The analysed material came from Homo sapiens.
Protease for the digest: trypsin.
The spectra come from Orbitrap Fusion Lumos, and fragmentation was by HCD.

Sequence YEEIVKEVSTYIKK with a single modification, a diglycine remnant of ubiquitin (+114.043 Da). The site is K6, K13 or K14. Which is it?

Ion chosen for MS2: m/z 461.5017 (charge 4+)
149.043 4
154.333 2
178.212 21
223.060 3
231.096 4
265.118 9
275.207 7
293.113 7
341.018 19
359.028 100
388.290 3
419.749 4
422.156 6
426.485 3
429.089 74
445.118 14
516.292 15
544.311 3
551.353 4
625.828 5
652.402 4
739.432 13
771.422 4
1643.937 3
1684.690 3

Position of the modification: K6. Written out: YEEIVK[+114.0429]EVSTYIKK. Fits K6, not K13: y2+ at 275.207, y4+ at 551.353 and y6+ at 739.432. There is a fit between y2+ at 275.207, y4+ at 551.353 and y6+ at 739.432 and K6, and none between y2+ at 275.207, y4+ at 551.353 and y6+ at 739.432 and K14.

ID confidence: high, 99%
Annotated peaks: 265.12 -> a2+ | 275.21 -> y2+ | 293.11 -> b2+ | 388.29 -> y3+ | 419.75 -> y7++ | 422.16 -> b3+ | 551.35 -> y4+ | 652.40 -> y5+ | 739.43 -> y6+